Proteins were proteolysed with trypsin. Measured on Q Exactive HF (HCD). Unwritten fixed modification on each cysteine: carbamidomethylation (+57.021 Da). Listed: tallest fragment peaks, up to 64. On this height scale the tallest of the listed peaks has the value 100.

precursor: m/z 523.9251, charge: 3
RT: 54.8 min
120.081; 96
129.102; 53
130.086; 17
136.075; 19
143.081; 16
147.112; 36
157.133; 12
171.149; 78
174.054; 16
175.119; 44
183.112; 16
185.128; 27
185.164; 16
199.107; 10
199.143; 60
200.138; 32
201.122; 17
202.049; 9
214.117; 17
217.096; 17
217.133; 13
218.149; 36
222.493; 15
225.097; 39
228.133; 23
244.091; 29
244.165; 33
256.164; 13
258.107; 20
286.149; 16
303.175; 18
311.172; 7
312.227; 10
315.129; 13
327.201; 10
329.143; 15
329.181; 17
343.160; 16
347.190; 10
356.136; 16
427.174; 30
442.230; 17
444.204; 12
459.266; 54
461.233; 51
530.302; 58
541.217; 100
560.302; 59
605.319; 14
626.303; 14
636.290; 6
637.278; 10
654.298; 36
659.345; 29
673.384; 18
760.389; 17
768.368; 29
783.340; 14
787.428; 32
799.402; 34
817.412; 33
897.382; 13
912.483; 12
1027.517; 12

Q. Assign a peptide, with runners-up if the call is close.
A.
- HSMANLENIVNEAK, 0.99

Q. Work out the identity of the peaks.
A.
m/z 541.217: b5
m/z 560.302: y5
m/z 129.102: y1-H2O
m/z 461.233: y4
m/z 225.097: b2
m/z 654.298: b6
m/z 218.149: y2
m/z 147.112: y1
m/z 787.428: y7
m/z 200.138: y2-H2O
m/z 427.174: b4
m/z 673.384: y6
m/z 130.086: y1-NH3
m/z 329.181: y3-H2O
m/z 201.122: y2-NH3
m/z 343.160: internal VNE
m/z 356.136: b3
m/z 783.340: b7
m/z 626.303: a6
m/z 897.382: b8
m/z 315.129: internal NEA
m/z 444.204: y4-NH3
m/z 347.190: y3
m/z 637.278: b6-NH3
m/z 327.201: internal NIV
m/z 636.290: b6-H2O